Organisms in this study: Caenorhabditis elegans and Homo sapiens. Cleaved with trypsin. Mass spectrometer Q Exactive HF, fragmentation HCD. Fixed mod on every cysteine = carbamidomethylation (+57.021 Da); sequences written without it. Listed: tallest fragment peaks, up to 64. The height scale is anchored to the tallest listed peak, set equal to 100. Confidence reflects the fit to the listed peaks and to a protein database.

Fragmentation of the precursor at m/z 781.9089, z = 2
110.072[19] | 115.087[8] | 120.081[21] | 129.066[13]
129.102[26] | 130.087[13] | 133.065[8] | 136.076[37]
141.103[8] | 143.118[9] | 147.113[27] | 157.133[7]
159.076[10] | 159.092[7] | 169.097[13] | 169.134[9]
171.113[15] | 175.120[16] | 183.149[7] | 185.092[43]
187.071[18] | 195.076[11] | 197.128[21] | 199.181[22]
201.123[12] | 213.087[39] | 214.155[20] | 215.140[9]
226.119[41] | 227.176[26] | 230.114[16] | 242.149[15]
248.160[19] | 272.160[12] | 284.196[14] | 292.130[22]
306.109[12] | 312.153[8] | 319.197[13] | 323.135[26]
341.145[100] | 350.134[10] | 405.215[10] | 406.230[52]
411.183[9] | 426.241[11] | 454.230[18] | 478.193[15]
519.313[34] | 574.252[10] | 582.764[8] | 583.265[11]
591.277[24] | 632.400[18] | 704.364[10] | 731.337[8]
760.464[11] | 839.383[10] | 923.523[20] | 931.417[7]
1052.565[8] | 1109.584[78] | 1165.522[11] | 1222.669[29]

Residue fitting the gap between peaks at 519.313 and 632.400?
That is a gap of 113.087, so it matches leucine or isoleucine (L/I) (residue mass 113.084).

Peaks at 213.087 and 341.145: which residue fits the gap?
It works out to 128.058, which fits glutamine (Q) (residue mass 128.059).

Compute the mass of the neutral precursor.
First m/z − 1.00728, then × 2: 1561.803 Da.

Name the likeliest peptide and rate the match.
DPQIGEYQIISATK
Chance of being right: 0.99
Runners-up: none in contention

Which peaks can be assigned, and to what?
b3 341.15, y10 1109.58, y4 406.23, a2 185.09, int(PQ) 226.12, b2 213.09, Imm-Y 136.08, y5 519.31, y11 1222.67, y1 147.11, y1-H2O 129.10, b3-H2O 323.14, int(II) 227.18, int(YQ) 292.13, int(II-CO) 199.18, y8 923.52, int(QI-CO) 214.16, y2 248.16, y6 632.40, b4 454.23, int(GE) 187.07, int(QI) 242.15, int(IG) 171.11, int(GEYQ) 478.19, y1-NH3 130.09, y3 319.20, int(IS) 201.12, int(ISA) 272.16, b2-H2O 195.08, y7 760.46, int(GEY) 350.13, int(YQI) 405.22, int(SA) 159.08, int(IG-CO) 143.12, y9 1052.57, b8 931.42

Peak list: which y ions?
y1, y2, y3, y4, y5, y6, y7, y8, y9, y10 and y11.

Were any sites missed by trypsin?
No missed sites.

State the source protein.
Methyltransferase domain-containing protein (CELE_H20J04.9, Q4W5T6, Caenorhabditis elegans), residues 215 to 228.